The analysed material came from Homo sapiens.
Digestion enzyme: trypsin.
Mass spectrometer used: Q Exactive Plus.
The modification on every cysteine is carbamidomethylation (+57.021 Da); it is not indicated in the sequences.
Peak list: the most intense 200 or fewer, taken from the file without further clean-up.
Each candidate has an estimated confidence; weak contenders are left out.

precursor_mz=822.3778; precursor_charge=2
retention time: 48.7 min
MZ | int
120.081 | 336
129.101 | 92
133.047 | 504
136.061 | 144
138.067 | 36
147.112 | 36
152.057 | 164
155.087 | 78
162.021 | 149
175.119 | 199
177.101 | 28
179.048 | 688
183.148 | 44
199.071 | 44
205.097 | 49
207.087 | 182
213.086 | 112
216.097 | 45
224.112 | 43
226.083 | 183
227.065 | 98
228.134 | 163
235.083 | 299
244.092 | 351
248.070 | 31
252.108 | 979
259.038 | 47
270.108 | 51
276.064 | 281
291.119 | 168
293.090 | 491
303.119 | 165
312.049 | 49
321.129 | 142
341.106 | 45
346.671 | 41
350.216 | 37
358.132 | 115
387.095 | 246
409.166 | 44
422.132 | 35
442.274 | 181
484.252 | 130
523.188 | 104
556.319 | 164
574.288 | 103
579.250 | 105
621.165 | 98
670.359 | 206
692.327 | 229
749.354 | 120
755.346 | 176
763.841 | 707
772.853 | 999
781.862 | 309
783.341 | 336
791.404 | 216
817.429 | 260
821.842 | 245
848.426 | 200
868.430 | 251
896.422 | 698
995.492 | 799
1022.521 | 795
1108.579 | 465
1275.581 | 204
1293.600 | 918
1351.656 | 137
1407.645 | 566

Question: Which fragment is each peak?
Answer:
179.048: y1 +C
293.090: y2 +N
422.132: y3 +E
205.097: b2 +FG
783.341: b7
896.422: b8 +L
995.492: b9 +V
1108.579: b10 +L
1351.656: b12 +NE
276.064: y2-NH3
177.101: a2
755.346: a7
868.430: a8
270.108: internal GPD
350.216: internal HLV
358.132: internal NEN
579.250: internal PDTQH
120.081: Imm-F

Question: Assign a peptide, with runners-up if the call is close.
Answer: FGPDTQHLVLNENC
Match probability: 0.99

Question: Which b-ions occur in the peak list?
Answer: b2, b7, b8, b9, b10 and b12.

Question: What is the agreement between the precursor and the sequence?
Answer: The calculated m/z equals 822.3778; accordingly, the error equals +0.1 ppm.